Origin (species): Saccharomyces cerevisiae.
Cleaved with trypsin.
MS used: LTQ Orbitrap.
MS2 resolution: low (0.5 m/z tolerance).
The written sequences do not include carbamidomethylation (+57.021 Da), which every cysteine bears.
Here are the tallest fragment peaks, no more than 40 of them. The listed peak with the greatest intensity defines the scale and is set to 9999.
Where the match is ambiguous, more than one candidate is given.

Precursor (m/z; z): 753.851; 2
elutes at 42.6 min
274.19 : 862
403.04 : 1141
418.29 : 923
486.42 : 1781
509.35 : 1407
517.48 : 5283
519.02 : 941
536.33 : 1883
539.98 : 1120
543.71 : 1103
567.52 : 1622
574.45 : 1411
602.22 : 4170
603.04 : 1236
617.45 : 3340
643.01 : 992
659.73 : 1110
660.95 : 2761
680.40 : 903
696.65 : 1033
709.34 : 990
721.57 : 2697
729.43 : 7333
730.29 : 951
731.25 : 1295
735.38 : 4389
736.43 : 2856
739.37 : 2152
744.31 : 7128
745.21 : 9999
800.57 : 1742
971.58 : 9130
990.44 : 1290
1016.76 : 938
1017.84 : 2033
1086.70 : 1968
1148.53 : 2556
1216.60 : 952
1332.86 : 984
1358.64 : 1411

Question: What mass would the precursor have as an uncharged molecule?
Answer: Neutral mass = 2 × (m/z − 1.00728) = 1505.687 Da.

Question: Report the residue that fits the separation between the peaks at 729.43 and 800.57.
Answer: Measured gap 71.14 versus residue mass 71.04: a match to alanine (A).

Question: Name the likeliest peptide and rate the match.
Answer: WSFDGNAPDVKDR, 99%

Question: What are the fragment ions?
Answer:
274.19 → b2
418.29 → y3
486.42 → y9^2
517.48 → y4
536.33 → b4
617.45 → y11^2
660.95 → y12^2
729.43 → y6
730.29 → y6 13C
745.21 → p-H2O^2
800.57 → y7
971.58 → y9
990.44 → b9
1086.70 → y10
1216.60 → y11-NH3
1332.86 → b12

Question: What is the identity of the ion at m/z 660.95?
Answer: That peak, m/z 660.95, is y12^2: the last 12 residues (SFDGNAPDVKDR), charge 2+.